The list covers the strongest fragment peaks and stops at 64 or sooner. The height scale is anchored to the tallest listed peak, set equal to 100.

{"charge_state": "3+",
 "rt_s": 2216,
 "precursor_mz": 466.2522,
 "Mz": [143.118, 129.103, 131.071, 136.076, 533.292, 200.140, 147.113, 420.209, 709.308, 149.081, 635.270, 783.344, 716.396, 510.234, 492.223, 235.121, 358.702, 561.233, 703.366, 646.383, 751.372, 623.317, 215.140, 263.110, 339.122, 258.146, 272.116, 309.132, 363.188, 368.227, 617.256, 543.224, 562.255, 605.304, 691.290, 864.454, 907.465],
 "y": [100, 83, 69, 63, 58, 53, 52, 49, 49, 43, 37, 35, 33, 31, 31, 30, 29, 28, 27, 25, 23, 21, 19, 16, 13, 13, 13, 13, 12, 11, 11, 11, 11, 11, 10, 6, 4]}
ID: HPSSTLQILGSEK
Confidence: 99%
Lower-ranked matches: none in contention
Elemental formula: C60H101N17O21
Theoretical neutral mass: 1395.7358 Da
Bonds covered: 8 of 12
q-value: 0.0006
Explained peaks: 129.103 (y1-H2O+), 533.292 (y5+), 147.113 (y1+), 420.209 (y4+), 510.234 (b5+), 492.223 (b5-H2O+), 235.121 (b2+), 646.383 (y6+), 751.372 (b7+), 623.317 (b6+), 258.146 (y2-H2O+), 363.188 (y3+), 605.304 (b6-H2O+), 864.454 (b8+)

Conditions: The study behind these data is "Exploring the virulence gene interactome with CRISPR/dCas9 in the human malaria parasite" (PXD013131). This sample is of Plasmodium falciparum 3D7 origin. Formaldehyde cross-linked ring-stage parasites, nuclear chromatin sonicated, anti-HA immunoprecipitation of dCas9-3HA, on-bead trypsin/LysC digestion, C18 StageTip desalting; nanoLC-MS/MS data-dependent label-free on Q Exactive HF-X. The sample: strain: 3D7. Enzymatic digestion was performed using trypsin. The spectra come from Q Exactive HF-X, and fragmentation was by HCD.